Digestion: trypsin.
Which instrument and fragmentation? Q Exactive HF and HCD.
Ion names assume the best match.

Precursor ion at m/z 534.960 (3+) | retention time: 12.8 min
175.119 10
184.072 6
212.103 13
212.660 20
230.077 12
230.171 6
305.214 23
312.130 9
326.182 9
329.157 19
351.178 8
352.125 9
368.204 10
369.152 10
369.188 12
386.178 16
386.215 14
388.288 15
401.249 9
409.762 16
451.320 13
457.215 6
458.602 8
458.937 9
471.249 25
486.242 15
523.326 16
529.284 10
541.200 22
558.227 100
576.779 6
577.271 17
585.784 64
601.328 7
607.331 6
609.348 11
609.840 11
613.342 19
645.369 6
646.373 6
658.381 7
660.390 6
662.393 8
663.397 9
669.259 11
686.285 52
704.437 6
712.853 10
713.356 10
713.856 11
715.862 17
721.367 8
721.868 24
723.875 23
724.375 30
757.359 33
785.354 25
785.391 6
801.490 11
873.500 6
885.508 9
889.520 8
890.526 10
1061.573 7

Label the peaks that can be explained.
- b(5), 558.227
- b(6), 686.285
- a(7), 757.359
- b(7), 785.354
- whole tag, 305.214
- b(5)-NH3, 541.200
- internal DRG, 329.157
- y(6)++, 523.326
- y(4)++, 409.762
- b(3), 386.178
- y(1), 451.320
- b(2), 230.077
- y(4)-NH3, 801.490
- b(6)-NH3, 669.259
- y(8)++, 609.348
- precursor-NH3+++, 529.284
- b(3)-NH3, 369.152
- internal PNR, 368.204
- y(4)-NH3++, 401.249
- y(9)+++ iso1, 458.937
- y(9)+++, 458.602
- internal RGDQ, 457.215
- y(3)-NH3, 704.437
- b(10)++, 576.779

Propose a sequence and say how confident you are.
NDRGDQVPNRK(+304.21) (confidence 0.99)